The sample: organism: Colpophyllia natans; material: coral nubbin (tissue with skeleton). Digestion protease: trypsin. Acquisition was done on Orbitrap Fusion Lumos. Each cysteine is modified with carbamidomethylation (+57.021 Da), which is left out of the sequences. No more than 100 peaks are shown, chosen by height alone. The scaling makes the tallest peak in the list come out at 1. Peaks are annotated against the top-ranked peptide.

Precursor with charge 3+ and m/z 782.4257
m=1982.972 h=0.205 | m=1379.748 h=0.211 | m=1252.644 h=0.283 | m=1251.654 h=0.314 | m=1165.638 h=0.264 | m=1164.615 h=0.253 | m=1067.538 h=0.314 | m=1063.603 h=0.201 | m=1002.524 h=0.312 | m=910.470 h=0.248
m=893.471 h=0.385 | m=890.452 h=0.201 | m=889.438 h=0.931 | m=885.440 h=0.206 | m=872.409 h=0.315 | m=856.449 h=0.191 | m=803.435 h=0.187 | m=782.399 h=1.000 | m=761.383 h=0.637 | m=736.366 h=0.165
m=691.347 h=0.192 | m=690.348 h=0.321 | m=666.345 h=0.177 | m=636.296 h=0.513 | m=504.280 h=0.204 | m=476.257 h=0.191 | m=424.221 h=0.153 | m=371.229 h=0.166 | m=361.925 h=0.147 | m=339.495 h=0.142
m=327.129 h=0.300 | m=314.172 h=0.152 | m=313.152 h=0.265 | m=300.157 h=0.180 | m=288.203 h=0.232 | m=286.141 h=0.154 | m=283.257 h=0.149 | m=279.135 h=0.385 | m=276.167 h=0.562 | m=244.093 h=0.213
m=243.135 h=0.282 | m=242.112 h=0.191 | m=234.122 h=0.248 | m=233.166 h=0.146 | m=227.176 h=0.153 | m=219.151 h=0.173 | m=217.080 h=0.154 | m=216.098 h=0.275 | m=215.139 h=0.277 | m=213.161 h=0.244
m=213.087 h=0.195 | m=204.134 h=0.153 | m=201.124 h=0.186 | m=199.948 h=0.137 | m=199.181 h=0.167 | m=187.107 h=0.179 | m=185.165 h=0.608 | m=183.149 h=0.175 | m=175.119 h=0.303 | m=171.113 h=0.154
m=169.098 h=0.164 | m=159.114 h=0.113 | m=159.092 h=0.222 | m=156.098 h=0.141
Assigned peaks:
* 175.119 = y1
* 215.139 = a2
* 243.135 = b2
* 276.167 = y2
* 286.141 = EGV internal
* 300.157 = b3
* 314.172 = AEL internal
* 504.280 = y4
* 690.348 = y6
* 691.347 = y6 iso1
* 761.383 = y7
* 872.409 = y8-NH3
* 889.438 = y8
* 1002.524 = y9
Putative peptide: IEGVGVAELLFNTIQAADIDTR
Confidence: fairly high
Close rivals: nothing close
Mods: none | Mass error: +11.9 ppm | Share of listed intensity explained: 29% | Cleavages seen: 9 of 21 | Observed mass: 2344.255 Da | Specificity: one end was not made by the enzyme